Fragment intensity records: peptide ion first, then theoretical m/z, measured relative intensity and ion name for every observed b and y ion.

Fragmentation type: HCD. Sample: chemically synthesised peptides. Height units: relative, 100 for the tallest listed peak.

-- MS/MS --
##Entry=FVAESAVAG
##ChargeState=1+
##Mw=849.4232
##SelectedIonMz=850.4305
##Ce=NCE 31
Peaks
147.0764(3.0) (y2)
246.1448(6.0) (y3)
247.1441(68.0) (b2)
318.1812(83.0) (b3)
404.2140(3.0) (y5)
447.2238(43.0) (b4)
534.2559(24.0) (b5)
605.2930(100.0) (b6)
704.3614(22.0) (b7)
775.3985(3.0) (b8)

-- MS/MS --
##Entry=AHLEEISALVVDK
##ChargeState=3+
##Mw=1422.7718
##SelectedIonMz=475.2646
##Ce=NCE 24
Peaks
147.1128(5.0) (y1)
209.1033(8.0) (b2)
230.6419(3.0) (y4++)
262.1397(15.0) (y2)
287.1840(14.0) (y5++)
290.6399(3.0) (b5++)
322.1874(7.0) (b3)
322.7025(4.0) (y6++)
347.1819(2.0) (b6++)
361.2082(37.0) (y3)
366.2185(13.0) (y7++)
390.6980(16.0) (b7++)
422.7606(2.0) (y8++)
426.2165(2.0) (b8++)
451.2299(8.0) (b4)
460.2766(69.0) (y4)
482.7585(3.0) (b9++)
573.3607(64.0) (y5)
580.2725(100.0) (b5)
644.3978(49.0) (y6)
693.3566(39.0) (b6)
731.4298(72.0) (y7)
780.3887(14.0) (b7)
844.5139(2.0) (y8)
851.4258(21.0) (b8)
964.5098(7.0) (b9)

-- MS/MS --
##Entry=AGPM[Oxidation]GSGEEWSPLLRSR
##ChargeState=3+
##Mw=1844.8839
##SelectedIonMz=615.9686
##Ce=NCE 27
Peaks
226.1186(9.1) (b3)
373.1540(12.1) (b4)
507.7958(9.1) (y8++)
572.3171(9.1) (y9++)
665.3491(24.2) (y11++)
708.8651(18.2) (y12++)
737.3759(100.0) (y13++)
810.8936(30.3) (y14++)
859.4200(9.1) (y15++)

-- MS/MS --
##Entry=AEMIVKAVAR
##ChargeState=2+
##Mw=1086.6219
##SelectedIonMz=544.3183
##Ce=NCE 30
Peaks
175.1190(12.0) (y1)
201.0870(59.0) (b2)
246.1561(5.0) (y2)
272.6819(3.0) (y5++)
322.2161(7.0) (y6++)
332.1275(70.0) (b3)
345.2245(9.0) (y3)
378.7581(21.0) (y7++)
416.2616(38.0) (y4)
444.2784(100.0) (y8++)
445.2115(27.0) (b4)
508.7997(20.0) (y9++)
643.4250(77.0) (y6)
743.4120(3.0) (b7)
756.5090(26.0) (y7)
842.4804(1.0) (b8)
887.5495(21.0) (y8)
913.5176(1.0) (b9)

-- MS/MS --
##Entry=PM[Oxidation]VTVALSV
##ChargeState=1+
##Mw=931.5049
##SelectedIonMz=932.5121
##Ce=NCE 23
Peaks
245.0954(14.0) (b2)
344.1638(48.0) (b3)
445.2115(28.0) (b4)
544.2800(58.0) (b5)
589.3555(4.0) (y6)
615.3171(74.0) (b6)
728.4011(100.0) (b7)
815.4332(50.0) (b8)

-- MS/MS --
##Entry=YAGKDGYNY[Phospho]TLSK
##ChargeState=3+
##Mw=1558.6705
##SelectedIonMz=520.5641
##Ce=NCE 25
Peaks
147.1128(3.0) (y1)
234.1448(5.0) (y2)
235.1077(14.0) (b2)
347.2289(2.0) (y3)
403.1782(2.0) (y6++)
448.2766(4.0) (y4)
592.2725(1.0) (b6)
634.7816(6.0) (y10++)
663.2923(100.0) (y11++)
691.3062(7.0) (y5)
698.8109(96.0) (y12++)
755.3359(1.0) (b7)
805.3492(7.0) (y6)
968.4125(1.0) (y7)
1025.4340(6.0) (y8)
1140.4609(6.0) (y9)

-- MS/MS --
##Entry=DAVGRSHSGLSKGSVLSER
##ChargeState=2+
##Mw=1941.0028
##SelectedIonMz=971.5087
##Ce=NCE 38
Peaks
175.1190(61.0) (y1)
187.0713(14.0) (b2)
286.1397(6.0) (b3)
304.1616(6.0) (y2)
343.1612(2.0) (b4)
391.1936(13.0) (y3)
434.2070(5.0) (b9++)
490.7491(3.0) (b10++)
499.2623(17.0) (b5)
504.2776(9.0) (y4)
534.2651(3.0) (b11++)
586.2944(7.0) (b6)
598.3126(3.0) (b12++)
603.3461(5.0) (y5)
610.3357(3.0) (y12++)
626.8233(7.0) (b13++)
670.3393(10.0) (b14++)
678.8651(7.0) (y13++)
690.3781(5.0) (y6)
719.8735(4.0) (b15++)
722.3812(8.0) (y14++)
723.3533(7.0) (b7)
747.3995(17.0) (y7)
776.4155(2.0) (b16++)
800.4317(4.0) (y15++)
810.3853(4.0) (b8)
819.9315(2.0) (b17++)
828.9424(5.0) (y16++)
867.4067(4.0) (b9)
875.4945(12.0) (y8)
878.4766(4.0) (y17++)
884.4528(3.0) (b18++)
913.9952(100.0) (y18++)
962.5266(46.0) (y9)
980.4908(9.0) (b10)
1067.5228(5.0) (b11)
1075.6106(5.0) (y10)
1132.6321(19.0) (y11)
1195.6178(5.0) (b12)
1219.6641(20.0) (y12)
1356.7230(7.0) (y13)
1443.7550(7.0) (y14)

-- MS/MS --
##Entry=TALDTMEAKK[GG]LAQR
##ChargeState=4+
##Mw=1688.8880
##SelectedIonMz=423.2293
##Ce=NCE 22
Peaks
173.0921(39.0) (b2)
175.1190(5.0) (y1)
286.1761(5.0) (b3)
303.1775(6.0) (y2)
365.2219(3.0) (y5++)
374.2146(13.0) (y3)
396.8888(5.0) (y9+++)
401.2031(10.0) (b4)
429.2694(8.0) (y6++)
430.5713(5.0) (y10+++)
463.2465(4.0) (b12+++)
464.7880(47.0) (y7++)
468.9136(9.0) (y11+++)
487.2987(9.0) (y4)
502.2508(28.0) (b5)
506.6083(38.0) (y12+++)
529.3093(100.0) (y8++)
594.8295(38.0) (y9++)
633.2913(4.0) (b6)
645.3533(57.0) (y10++)
694.3661(9.0) (b12++)
702.8668(76.0) (y11++)
729.4366(7.0) (y5)

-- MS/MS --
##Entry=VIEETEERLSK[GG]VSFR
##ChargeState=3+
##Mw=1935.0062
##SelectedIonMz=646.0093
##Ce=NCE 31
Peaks
175.1190(2.0) (y1)
213.1598(9.0) (b2)
342.2024(1.0) (b3)
409.2194(2.0) (y3)
508.2878(1.0) (y4)
553.8251(2.0) (y8++)
618.3464(4.0) (y9++)
682.8677(4.0) (y10++)
733.3915(13.0) (y11++)
797.9128(20.0) (y12++)
837.4577(1.0) (y6)
862.4341(100.0) (y13++)
918.9761(14.0) (y14++)

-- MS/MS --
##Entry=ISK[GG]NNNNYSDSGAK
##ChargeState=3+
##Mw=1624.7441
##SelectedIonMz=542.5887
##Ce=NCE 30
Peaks
147.1128(8.0) (y1)
201.1234(13.0) (b2)
218.1499(5.0) (y2)
275.1714(8.0) (y3)
362.2034(29.0) (y4)
364.1665(5.0) (y7++)
393.1987(5.0) (b6++)
421.1880(2.0) (y8++)
443.2613(2.0) (b3)
450.2201(6.0) (b7++)
477.2303(24.0) (y5)
557.3042(4.0) (b4)
564.2624(100.0) (y6)
671.3471(5.0) (b5)
676.2973(3.0) (b11++)
704.8080(10.0) (b12++)
713.3213(10.0) (y12++)
727.3257(54.0) (y7)
756.8373(23.0) (y13++)
785.3900(6.0) (b6)
841.3687(21.0) (y8)
899.4330(6.0) (b7)
955.4116(6.0) (y9)
1069.4545(3.0) (y10)
1183.4974(5.0) (y11)

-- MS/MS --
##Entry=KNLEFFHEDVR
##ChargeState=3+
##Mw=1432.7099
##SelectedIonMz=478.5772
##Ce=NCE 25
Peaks
175.1190(4.0) (y1)
243.1452(2.0) (b2)
274.1874(100.0) (y2)
328.1616(21.0) (y5++)
356.2292(1.0) (b3)
389.2143(8.0) (y3)
390.2080(2.0) (b6++)
401.6957(5.0) (y6++)
458.7374(13.0) (b7++)
475.2299(14.0) (y7++)
485.2718(4.0) (b4)
518.2569(27.0) (y4)
523.2587(5.0) (b8++)
539.7513(14.0) (y8++)
580.7722(85.0) (b9++)
596.2933(31.0) (y9++)
630.3064(2.0) (b10++)
632.3402(9.0) (b5)
653.3148(85.0) (y10++)
655.3158(21.0) (y5)
779.4086(12.0) (b6)
802.3842(8.0) (y6)
949.4526(9.0) (y7)
1078.4952(6.0) (y8)

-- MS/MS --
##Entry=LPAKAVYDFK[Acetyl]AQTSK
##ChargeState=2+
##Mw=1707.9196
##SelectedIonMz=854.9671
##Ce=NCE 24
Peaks
147.1128(7.0) (y1)
211.1441(27.0) (b2)
335.1925(26.0) (y3)
410.2762(62.0) (b4)
481.3133(38.0) (b5)
534.2882(12.0) (y5)
580.3817(62.0) (b6)
714.3801(43.0) (y12++)
738.3983(14.0) (b13++)
743.4450(30.0) (b7)
749.8986(40.0) (y13++)
798.4250(79.0) (y14++)
851.4622(41.0) (y7)
858.4720(48.0) (b8)
966.4891(41.0) (y8)
1129.5524(100.0) (y9)
1175.6459(28.0) (b10)
1228.6208(82.0) (y10)
1299.6580(100.0) (y11)
1374.7416(11.0) (b12)
1498.7900(15.0) (y13)